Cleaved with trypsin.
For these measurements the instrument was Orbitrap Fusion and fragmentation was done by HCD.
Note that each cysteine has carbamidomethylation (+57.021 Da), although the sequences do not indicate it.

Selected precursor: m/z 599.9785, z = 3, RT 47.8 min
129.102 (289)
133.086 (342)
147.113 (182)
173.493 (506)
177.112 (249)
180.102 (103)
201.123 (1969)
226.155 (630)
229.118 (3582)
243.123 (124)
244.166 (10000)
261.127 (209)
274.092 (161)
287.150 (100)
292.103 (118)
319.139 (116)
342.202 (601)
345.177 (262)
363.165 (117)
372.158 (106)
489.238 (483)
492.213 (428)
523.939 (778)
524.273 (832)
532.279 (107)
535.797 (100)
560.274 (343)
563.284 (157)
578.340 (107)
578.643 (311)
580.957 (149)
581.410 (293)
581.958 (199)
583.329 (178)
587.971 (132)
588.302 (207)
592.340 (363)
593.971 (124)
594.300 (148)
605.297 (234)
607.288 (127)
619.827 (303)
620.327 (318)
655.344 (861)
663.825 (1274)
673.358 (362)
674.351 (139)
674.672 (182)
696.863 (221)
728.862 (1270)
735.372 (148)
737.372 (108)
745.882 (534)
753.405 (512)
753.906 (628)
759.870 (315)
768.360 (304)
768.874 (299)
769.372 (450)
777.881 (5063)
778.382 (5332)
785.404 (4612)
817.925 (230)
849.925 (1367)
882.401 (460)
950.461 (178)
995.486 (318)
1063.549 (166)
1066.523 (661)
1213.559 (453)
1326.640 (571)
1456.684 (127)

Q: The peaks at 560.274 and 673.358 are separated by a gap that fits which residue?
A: The two peaks differ by 113.084; this matches leucine or isoleucine (L/I), residue mass 113.084.

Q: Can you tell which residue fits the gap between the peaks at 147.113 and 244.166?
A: The spacing of 97.053 matches proline (P), whose residue mass is 97.053.

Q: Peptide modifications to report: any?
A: Yes. To be listed: oxidation on M4 and oxidation on M10.

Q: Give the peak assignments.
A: 244.166 y2 | 778.382 b13^2+i | 777.881 b13^2 | 785.404 y13^2 | 229.118 b2 | 201.123 a2 | 849.925 y14^2 | 728.862 y12^2 | 655.344 y11^2 | 524.273 y13^3+i | 523.939 y13^3 | 226.155 y2-H2O | 753.906 y13-CH4SO^2+i | 342.202 b3 | 753.405 y13-CH4SO^2 | 489.238 b4 | 769.372 b13-NH3^2 | 492.213 internal M[Oxidation]TKD | 673.358 b6 | 560.274 b5 | 620.327 y10^2+i | 578.643 precursor-CH4SO^3 | 619.827 y10^2 | 768.874 b13-H2O^2 | 129.102 y1-H2O | 345.177 internal TKD | 817.925 y14-CH4SO^2 | 696.863 y12-CH4SO^2 | 261.127 internal LM[Oxidation] | 147.113 y1 | 950.461 b8 | 1063.549 b9 | 563.284 y9^2 | 594.300 precursor-NH3^3 | 735.372 y6 | 593.971 precursor-H2O^3 | 532.279 a5 | 180.102 y3^2

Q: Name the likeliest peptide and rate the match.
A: VELM[Oxidation]ALNYLM[Oxidation]TKDPK 0.99